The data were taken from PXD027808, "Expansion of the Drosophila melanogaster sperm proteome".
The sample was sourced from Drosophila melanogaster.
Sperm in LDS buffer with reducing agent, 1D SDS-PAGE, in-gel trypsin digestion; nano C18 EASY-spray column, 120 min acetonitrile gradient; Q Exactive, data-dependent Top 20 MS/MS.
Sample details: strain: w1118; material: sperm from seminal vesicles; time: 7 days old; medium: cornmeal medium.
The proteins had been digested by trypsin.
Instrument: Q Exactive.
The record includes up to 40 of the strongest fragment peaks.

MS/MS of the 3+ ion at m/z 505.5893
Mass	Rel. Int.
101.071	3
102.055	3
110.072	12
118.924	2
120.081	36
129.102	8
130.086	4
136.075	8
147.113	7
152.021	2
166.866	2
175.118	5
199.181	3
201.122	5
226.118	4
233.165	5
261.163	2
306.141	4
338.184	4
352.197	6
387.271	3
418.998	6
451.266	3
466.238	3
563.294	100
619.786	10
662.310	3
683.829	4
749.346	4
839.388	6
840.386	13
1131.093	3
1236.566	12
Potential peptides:
* TLHVESDGLPQYR (0.99)
PTMs: none
Formula: C66H103N19O22
Error: -4.2 ppm
Share of listed intensity explained: 55%
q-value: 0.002
Species: Drosophila melanogaster
Precursor neutral mass: 1513.746 Da
Peaks accounted for: {"175.118": "y_1+", "338.184": "y_2+", "466.238": "y_3+", "563.294": "y_4+", "352.197": "b_3+", "451.266": "b_4+", "839.388": "b_8+", "662.310": "b_12-NH3++", "226.118": "internal-PQ", "101.071": "Q immonium", "102.055": "E immonium", "110.072": "H immonium", "136.075": "Y immonium"}